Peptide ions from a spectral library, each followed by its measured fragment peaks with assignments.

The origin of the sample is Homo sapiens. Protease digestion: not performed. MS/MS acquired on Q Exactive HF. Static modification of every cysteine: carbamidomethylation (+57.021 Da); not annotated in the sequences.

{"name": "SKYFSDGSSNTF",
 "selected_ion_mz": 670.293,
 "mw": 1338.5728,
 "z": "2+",
 "peakList": [[110.0719,1578],[120.0813,6494,"immonium F"],[129.1027,4500],[130.7792,579],[130.7908,1892],[130.8032,786],[133.0612,498],[136.0760,2866,"immonium Y"],[165.0550,353],[166.0867,5254,"y1"],[171.1131,345],[173.1291,266],[182.0817,889],[198.1242,901,"b2-H2O"],[199.1083,235,"b2-NH3"],[202.0826,614,"internal SN"],[203.1167,570],[216.0985,950,"internal NT"],[216.1348,4399,"b2"],[234.1241,3127],[235.1195,1033],[240.1346,1028],[245.1288,504],[249.1239,1392,"y2-H2O"],[249.1602,955],[262.1190,6289],[267.1344,3403,"y2"],[277.1549,1329],[279.0977,304],[283.1447,651,"internal YF-CO"],[296.1243,2006],[303.1307,341,"internal SNT"],[311.1394,520,"internal YF"],[316.1661,470],[320.1614,373],[339.2031,283],[346.1378,366,"internal GSSN"],[347.2079,509],[357.1930,746],[358.1769,663],[361.1880,1255,"b3-H2O"],[363.1666,1214,"y3-H2O"],[364.1501,630,"y3-NH3"],[364.1769,697],[371.1676,313],[375.2032,10000],[379.1981,2130,"b3"],[409.2090,452],[411.2432,283],[416.1440,239],[433.1727,386],[439.2342,326,"internal KYF"],[443.6628,356],[450.1998,533,"y4-H2O"],[467.2299,1051],[500.2909,667],[523.1578,385],[526.2666,1965,"b4"],[538.2660,242],[548.1962,263],[579.2492,316],[580.2799,514],[594.2566,323,"y6-H2O"],[595.2368,396,"y6-NH3"],[602.2885,792],[613.2994,729,"b5"],[649.2432,443],[659.3476,748],[661.8132,6919],[710.2615,415,"y7-NH3"],[728.3259,1539,"b6"],[758.4150,522],[778.2995,243],[785.3460,328,"b7"],[796.3112,950,"y8-H2O"],[797.3008,809,"y8-NH3"],[814.3228,399,"y8"],[839.9067,291],[846.3635,616],[854.3657,518,"b8-H2O"],[864.6766,378],[872.3800,1445,"b8"],[887.4575,258],[923.3892,423],[941.3927,1104,"b9-H2O"],[943.3769,284,"y9-H2O"],[944.3685,289,"y9-NH3"],[959.4520,1885],[1002.4850,775],[1055.4402,1169,"b10-H2O"],[1073.4553,5107,"b10"],[1101.5579,709],[1106.5249,2184],[1107.4326,674,"y10-NH3"],[1156.4919,607,"b11-H2O"],[1174.4930,2449,"b11"],[1203.5677,1772],[1339.6145,2097],[1669.7992,457],[1677.8026,732]]}
Confidence: almost certain

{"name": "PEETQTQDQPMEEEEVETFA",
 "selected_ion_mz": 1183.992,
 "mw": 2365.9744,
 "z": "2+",
 "peakList": [[178.6628,365],[186.0776,370],[186.9743,380],[187.9337,278],[204.0870,517],[212.0847,431],[212.1038,420],[219.1132,353,"y2-H2O"],[221.1288,1279,"internal TF-CO"],[227.1032,587,"b2"],[229.1179,623,"internal EV"],[231.0985,539,"internal ET"],[237.1237,1702,"y2"],[241.0815,503,"internal EE-H2O"],[244.0930,379,"internal QD"],[245.1305,355],[249.1233,1284,"internal TF"],[256.4418,303],[259.0924,1281,"internal EE"],[302.2549,325],[312.1559,1176,"internal VET-H2O"],[317.4818,400],[330.1667,443,"internal VET"],[338.1706,763,"y3"],[340.1509,440],[356.1457,1433,"b3"],[358.1435,575,"internal PME"],[360.1569,619],[370.1246,638,"internal EEE-H2O"],[370.3271,310],[375.2155,331],[388.1342,569,"internal EEE"],[425.1658,614],[431.1931,442],[433.0081,375],[434.7722,357],[457.1945,790,"b4"],[487.1863,663,"internal PMEE"],[523.0141,694],[567.2441,420,"b5-H2O"],[570.2444,450],[577.7505,515],[585.2526,2578,"b5"],[592.2723,442],[616.2315,1871,"internal PMEEE"],[632.3032,652],[668.2876,906,"b6-H2O"],[686.2963,1827,"b6"],[699.2881,403],[745.2733,3601,"internal PMEEEE"],[749.7908,559],[796.3434,881,"b7-H2O"],[800.3672,455],[803.3582,621],[814.3579,3130,"b7"],[817.3345,464],[824.3749,1426,"y7"],[828.3353,614],[844.3386,1157],[897.4531,609],[912.3769,1066],[929.3836,2698,"b8"],[946.4049,1105],[973.3757,2488],[1004.2228,570],[1022.4120,613],[1032.5232,556],[1039.4272,3496,"b9-H2O"],[1052.4723,561],[1054.9243,584],[1056.4164,711],[1057.4402,10000,"b9"],[1072.5372,531],[1092.8494,494],[1140.5111,542],[1286.5454,738],[1335.1227,833],[1414.5670,712,"b12"],[1415.5835,1042],[1623.7354,1407],[1673.6521,719],[1743.8506,991],[2091.0325,1108]]}
Confidence: almost certain

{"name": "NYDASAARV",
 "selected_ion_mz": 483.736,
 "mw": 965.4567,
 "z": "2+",
 "peakList": [[81.3556,277],[83.6785,303],[83.6841,474],[83.6897,357],[83.6980,1210],[83.7036,1136],[84.0813,379],[85.9125,235],[86.0971,143],[87.0559,590,"a1"],[88.0398,2537,"immonium D"],[105.1720,422],[116.5489,244],[118.9568,255],[119.6601,482],[129.1024,695],[130.7539,465],[130.7645,763],[130.7752,1896],[130.7828,649],[130.7891,1224],[136.0759,4392,"immonium Y"],[139.9140,232],[146.0601,598],[169.0728,498],[191.0817,456],[211.9472,299],[233.0920,1866],[249.1597,270],[250.1186,10000,"a2"],[251.1028,749,"internal YD-CO"],[261.0873,940,"b2-NH3"],[275.5997,291],[278.1136,2281,"b2"],[279.0982,693,"internal YD"],[345.2241,773,"y3"],[358.1050,357],[359.0870,576],[376.1126,499,"b3-NH3"],[393.1390,1511,"b3"],[404.2247,603],[416.2611,1550,"y4"],[431.7055,445],[466.7094,488],[475.2610,488],[503.2930,4973,"y5"],[523.1031,657],[572.2736,436],[574.3304,6680,"y6"],[590.2891,1388],[638.3518,381],[671.3463,448,"y7-H2O"],[689.3580,9375,"y7"],[751.4132,525],[852.4184,598,"y8"],[862.4017,1290]]}
Confidence: almost certain